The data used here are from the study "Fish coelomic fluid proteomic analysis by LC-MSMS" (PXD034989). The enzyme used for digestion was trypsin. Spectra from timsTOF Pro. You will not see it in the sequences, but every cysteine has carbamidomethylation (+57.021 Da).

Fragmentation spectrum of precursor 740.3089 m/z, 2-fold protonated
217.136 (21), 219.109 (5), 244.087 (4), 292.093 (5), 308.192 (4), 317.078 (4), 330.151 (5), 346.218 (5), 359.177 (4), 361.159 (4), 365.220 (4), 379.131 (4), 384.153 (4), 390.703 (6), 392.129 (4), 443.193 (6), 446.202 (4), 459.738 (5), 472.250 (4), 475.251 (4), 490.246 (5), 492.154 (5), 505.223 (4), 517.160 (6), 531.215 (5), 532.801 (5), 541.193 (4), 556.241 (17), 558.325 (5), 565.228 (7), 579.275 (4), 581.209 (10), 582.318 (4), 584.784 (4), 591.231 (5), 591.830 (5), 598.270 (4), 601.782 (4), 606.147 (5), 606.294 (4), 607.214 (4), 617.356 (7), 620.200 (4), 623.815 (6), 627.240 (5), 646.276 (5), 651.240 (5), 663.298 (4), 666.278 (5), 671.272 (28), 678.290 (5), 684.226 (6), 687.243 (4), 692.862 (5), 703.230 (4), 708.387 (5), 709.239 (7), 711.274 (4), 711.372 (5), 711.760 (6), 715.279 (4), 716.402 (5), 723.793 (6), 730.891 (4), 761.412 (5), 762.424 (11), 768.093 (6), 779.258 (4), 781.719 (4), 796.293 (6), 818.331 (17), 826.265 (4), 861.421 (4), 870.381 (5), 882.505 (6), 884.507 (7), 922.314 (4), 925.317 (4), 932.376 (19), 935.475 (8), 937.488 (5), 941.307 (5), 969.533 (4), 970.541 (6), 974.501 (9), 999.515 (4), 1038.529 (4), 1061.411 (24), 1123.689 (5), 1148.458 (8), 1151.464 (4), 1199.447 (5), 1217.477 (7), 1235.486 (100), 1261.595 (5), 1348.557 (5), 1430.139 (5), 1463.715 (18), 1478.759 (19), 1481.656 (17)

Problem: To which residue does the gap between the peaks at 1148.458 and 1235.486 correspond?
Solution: The two peaks differ by 87.028; this matches serine (S), residue mass 87.032.

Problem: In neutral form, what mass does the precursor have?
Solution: The neutral mass is 1478.603 Da, from (m/z − 1.00728) × 2.

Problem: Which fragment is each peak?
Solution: y4 556.241; y5 671.272; y6 818.331; y7 932.376; y8 1061.411; y8++ 531.215; y9 1148.458; y10 1235.486; y11 1348.557; y10-H2O 1217.477; y11-NH3++ 666.278; a2 217.136; int. FDDY 541.193

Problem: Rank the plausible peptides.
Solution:
* MISSENFDDYMK: 0.99

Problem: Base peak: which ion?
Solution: You are looking at y10 at m/z 1235.486, which corresponds to the last 10 residues (SSENFDDYMK), charge 1+.

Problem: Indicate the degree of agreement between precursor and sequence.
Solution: A theoretical m/z of 740.3102 puts the error at -1.7 ppm.